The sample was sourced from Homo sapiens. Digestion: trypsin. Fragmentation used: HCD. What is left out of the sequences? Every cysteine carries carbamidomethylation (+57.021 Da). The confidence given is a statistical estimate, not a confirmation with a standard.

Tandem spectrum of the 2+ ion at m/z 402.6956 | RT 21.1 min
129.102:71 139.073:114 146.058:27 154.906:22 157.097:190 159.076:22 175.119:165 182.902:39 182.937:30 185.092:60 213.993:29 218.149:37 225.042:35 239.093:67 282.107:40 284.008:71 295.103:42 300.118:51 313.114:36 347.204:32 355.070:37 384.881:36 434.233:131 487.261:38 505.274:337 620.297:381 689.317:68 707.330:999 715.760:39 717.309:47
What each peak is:
m/z 157.10: a2
m/z 159.08: internal-AS
m/z 175.12: y1
m/z 185.09: b2
m/z 282.11: b3-H2O
m/z 300.12: b3
m/z 347.20: y3
m/z 434.23: y4
m/z 487.26: y5-H2O
m/z 505.27: y5
m/z 620.30: y6
m/z 689.32: y7-H2O
m/z 707.33: y7
Peptide matches: {"PSDASATR": "99%"}
Modifications: none
Error: -0.9 ppm
Bond coverage: 6 of 7
Protein match: BRCA1-A complex subunit RAP80 (UIMC1, Q96RL1)
Location: 123-130
Protein's organism: Homo sapiens
Precursor neutral mass: 803.377 Da
Order not fixed by the main ion series: A6-T7